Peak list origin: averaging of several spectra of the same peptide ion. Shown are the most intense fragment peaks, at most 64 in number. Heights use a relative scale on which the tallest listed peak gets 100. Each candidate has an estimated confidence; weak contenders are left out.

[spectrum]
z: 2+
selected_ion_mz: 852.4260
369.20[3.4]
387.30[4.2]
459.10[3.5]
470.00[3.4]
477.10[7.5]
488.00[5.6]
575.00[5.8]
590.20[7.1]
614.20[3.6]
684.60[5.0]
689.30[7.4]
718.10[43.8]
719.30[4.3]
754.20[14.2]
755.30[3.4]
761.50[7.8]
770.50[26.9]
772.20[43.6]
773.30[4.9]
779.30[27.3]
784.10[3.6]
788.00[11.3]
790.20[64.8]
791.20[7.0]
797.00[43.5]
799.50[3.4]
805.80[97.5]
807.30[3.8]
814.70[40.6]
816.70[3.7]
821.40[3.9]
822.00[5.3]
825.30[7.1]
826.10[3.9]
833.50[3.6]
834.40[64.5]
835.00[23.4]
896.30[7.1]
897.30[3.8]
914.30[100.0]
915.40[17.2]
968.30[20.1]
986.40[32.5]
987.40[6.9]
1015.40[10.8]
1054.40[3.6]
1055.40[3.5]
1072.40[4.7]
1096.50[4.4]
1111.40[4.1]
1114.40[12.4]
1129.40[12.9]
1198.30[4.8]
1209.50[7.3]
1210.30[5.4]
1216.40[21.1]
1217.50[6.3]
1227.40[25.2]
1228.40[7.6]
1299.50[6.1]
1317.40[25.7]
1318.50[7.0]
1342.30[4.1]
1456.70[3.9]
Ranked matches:
1) ATTITSGGTPVQIDNTAG - 99%
PTMs: none | Molecular formula: C70H118N20O29 | Bonds covered: 10 of 17
Ions assigned:
- 369.20: b4-H2O
- 459.10: y5-H2O
- 477.10: y5
- 488.00: b5
- 575.00: b6
- 590.20: y6
- 614.20: b7-H2O
- 689.30: b8
- 718.10: y7
- 772.20: b9-H2O
- 773.30: b9-H2O 13C
- 790.20: b9
- 791.20: b9 13C
- 896.30: y9-H2O
- 914.30: y9
- 915.40: y9 13C
- 968.30: b11-H2O
- 986.40: b11
- 987.40: b11 13C
- 1015.40: y10
- 1054.40: y11-H2O
- 1072.40: y11
- 1096.50: b12-H2O
- 1111.40: y12-H2O
- 1114.40: b12
- 1129.40: y12
- 1209.50: b13-H2O
- 1210.30: b13-H2O 13C
- 1216.40: y13
- 1217.50: y13 13C
- 1227.40: b13
- 1228.40: b13 13C
- 1299.50: y14-H2O
- 1317.40: y14
- 1318.50: y14 13C
- 1456.70: b15

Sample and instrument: Origin (species): Escherichia coli. Fragmented by CID. The fragment scans are low resolution (about ±0.5 m/z).